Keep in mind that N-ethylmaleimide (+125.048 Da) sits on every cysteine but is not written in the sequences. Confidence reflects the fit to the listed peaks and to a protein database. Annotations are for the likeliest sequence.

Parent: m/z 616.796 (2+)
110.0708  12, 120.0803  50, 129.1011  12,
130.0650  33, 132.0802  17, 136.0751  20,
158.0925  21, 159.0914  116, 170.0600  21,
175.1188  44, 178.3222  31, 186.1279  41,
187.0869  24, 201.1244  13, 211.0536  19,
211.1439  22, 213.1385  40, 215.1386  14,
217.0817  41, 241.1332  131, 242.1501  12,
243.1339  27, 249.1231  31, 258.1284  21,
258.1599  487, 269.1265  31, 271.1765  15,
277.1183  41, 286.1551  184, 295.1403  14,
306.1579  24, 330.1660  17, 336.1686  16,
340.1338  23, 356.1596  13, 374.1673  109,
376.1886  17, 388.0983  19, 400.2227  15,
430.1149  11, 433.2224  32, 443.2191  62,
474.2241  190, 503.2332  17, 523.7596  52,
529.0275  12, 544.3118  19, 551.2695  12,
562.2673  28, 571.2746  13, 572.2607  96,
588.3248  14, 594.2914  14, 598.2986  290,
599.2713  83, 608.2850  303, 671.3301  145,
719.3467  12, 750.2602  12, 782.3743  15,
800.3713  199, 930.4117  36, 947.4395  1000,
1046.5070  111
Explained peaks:
175.1188  y1
306.1579  y2
443.2191  y3
572.2607  y4
671.3301  y5
336.1686  y5(2+)
800.3713  y6
947.4395  y7
474.2241  y7(2+)
1046.5070  y8
523.7596  y8(2+)
286.1551  b2
433.2224  b3
562.2673  b4
158.0925  y1-17
930.4117  y7-17
258.1599  a2
608.2850  precursor-17(2+)
249.1231  int(FE-28)
277.1183  int(FE)
376.1886  int(VFE)
110.0708  imm(H)
120.0803  imm(F)
159.0914  imm(W)
Candidate: WVFEVEHMR [near certain]
Modifications: none
Formula: C57H81N15O14S
Monoisotopic mass: 1231.5808 Da
Bonds covered: 8 of 8
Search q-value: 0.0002

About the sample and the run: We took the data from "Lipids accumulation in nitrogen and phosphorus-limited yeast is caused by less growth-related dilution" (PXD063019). The study's record names Yarrowia lipolytica and Rhodotorula toruloides. Sample conditions: strain: IFO0880; material: cells; method: label-free data-dependent acquisition, Orbitrap Fusion Lumos. Digestion was done with trypsin. Method used for fragmentation: HCD.